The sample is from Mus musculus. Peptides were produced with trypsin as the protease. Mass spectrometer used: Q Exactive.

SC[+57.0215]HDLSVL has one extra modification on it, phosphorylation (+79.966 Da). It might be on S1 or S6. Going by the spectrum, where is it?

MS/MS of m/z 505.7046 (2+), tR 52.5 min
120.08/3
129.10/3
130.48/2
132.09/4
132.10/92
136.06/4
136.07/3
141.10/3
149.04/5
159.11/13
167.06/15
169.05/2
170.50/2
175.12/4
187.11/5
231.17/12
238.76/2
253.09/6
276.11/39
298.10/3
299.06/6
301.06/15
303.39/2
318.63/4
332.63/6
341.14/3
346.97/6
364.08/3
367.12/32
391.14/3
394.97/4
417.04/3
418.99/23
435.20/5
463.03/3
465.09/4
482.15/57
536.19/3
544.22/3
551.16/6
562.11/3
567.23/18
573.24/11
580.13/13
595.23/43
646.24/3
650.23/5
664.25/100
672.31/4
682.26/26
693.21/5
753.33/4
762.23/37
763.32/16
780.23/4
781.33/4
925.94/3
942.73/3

S1 carries the modification: S[+79.9663]C[+57.0215]HDLSVL. b3 at 465.09, b4 at 580.13 and b5 at 693.21 will fit S1 but will not fit S6.

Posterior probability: 0.99
Annotation:
m/z 132.10: y1
m/z 159.11: int. SV-28
m/z 187.11: int. SV
m/z 231.17: y2
m/z 253.09: int. HD
m/z 298.10: int. C[+57.0215]H
m/z 367.12: b3-98
m/z 465.09: b3
m/z 482.15: b4-98
m/z 562.11: b4-18
m/z 580.13: b4
m/z 595.23: b5-98
m/z 682.26: b6-98
m/z 693.21: b5
m/z 762.23: b6-18
m/z 780.23: b6
m/z 781.33: b7-98